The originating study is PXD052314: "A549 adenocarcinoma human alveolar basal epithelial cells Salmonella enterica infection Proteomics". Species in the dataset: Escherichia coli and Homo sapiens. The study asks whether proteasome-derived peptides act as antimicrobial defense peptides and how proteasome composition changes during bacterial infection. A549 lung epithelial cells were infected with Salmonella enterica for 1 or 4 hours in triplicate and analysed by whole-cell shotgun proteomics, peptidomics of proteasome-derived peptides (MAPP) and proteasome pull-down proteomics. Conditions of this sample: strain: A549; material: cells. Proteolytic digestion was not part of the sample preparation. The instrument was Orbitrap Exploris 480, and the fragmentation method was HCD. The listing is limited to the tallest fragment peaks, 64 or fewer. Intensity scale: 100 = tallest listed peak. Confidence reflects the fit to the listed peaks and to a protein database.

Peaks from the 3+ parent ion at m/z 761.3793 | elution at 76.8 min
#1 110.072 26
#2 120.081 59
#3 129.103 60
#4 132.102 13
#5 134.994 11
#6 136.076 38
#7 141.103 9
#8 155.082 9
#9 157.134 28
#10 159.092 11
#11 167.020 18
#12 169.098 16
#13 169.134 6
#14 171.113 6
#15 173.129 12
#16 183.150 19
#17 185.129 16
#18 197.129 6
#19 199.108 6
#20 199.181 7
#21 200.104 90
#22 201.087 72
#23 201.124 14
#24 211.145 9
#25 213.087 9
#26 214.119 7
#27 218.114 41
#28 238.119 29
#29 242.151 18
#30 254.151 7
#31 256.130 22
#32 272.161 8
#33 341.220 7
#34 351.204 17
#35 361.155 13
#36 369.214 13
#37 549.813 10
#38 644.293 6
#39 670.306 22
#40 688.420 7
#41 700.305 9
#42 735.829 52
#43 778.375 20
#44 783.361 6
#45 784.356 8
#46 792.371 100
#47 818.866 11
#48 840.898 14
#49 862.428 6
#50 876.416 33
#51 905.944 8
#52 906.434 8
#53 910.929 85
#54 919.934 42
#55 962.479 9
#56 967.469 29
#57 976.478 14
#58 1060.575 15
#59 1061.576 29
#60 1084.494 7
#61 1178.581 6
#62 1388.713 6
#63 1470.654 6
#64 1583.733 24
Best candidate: ALSFYDGYRHEMLPASLIQA, 0.99
Modified residues: none
Precursor error: -1.8 ppm
Matched intensity: 72%
Backbone bonds with an ion: 10 of 19
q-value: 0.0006
Source protein: 6-phosphogluconate dehydrogenase, decarboxylating (PGD, P52209)
Organism: Homo sapiens
Measured neutral mass: 2281.116 Da
Residues whose order the peaks leave open: A1-L2, F4-E11, Q19-A20
Peak assignments:
#1 110.072 26 <imm(H)>
#2 120.081 59 <imm(F)>
#3 129.103 60 <?>
#4 132.102 13 <?>
#5 134.994 11 <?>
#6 136.076 38 <imm(Y)>
#7 141.103 9 <int PA-CO>
#8 155.082 9 <?>
#9 157.134 28 <a2>
#10 159.092 11 <?>
#11 167.020 18 <?>
#12 169.098 16 <int PA>
#13 169.134 6 <?>
#14 171.113 6 <?>
#15 173.129 12 <int LS-CO>
#16 183.150 19 <int LP-CO>
#17 185.129 16 <b2>
#18 197.129 6 <?>
#19 199.108 6 <?>
#20 199.181 7 <?>
#21 200.104 90 <y2-H2O>
#22 201.087 72 <y2-NH3>
#23 201.124 14 <int LS>
#24 211.145 9 <int LP>
#25 213.087 9 <?>
#26 214.119 7 <?>
#27 218.114 41 <y2>
#28 238.119 29 <int PAS-H2O>
#29 242.151 18 <int IQ>
#30 254.151 7 <b3-H2O>
#31 256.130 22 <int PAS>
#32 272.161 8 <b3>
#33 341.220 7 <?>
#34 351.204 17 <?>
#35 361.155 13 <?>
#36 369.214 13 <int LPAS>
#37 549.813 10 <?>
#38 644.293 6 <?>
#39 670.306 22 <b11^2+>
#40 688.420 7 <?>
#41 700.305 9 <?>
#42 735.829 52 <b12^2+>
#43 778.375 20 <?>
#44 783.361 6 <b13-H2O^2+>
#45 784.356 8 <?>
#46 792.371 100 <b13^2+>
#47 818.866 11 <?>
#48 840.898 14 <b14^2+>
#49 862.428 6 <?>
#50 876.416 33 <b15^2+>
#51 905.944 8 <?>
#52 906.434 8 <?>
#53 910.929 85 <b16-H2O^2+>
#54 919.934 42 <b16^2+>
#55 962.479 9 <?>
#56 967.469 29 <b17-H2O^2+>
#57 976.478 14 <b17^2+>
#58 1060.575 15 <?>
#59 1061.576 29 <?>
#60 1084.494 7 <?>
#61 1178.581 6 <?>
#62 1388.713 6 <?>
#63 1470.654 6 <b12>
#64 1583.733 24 <b13>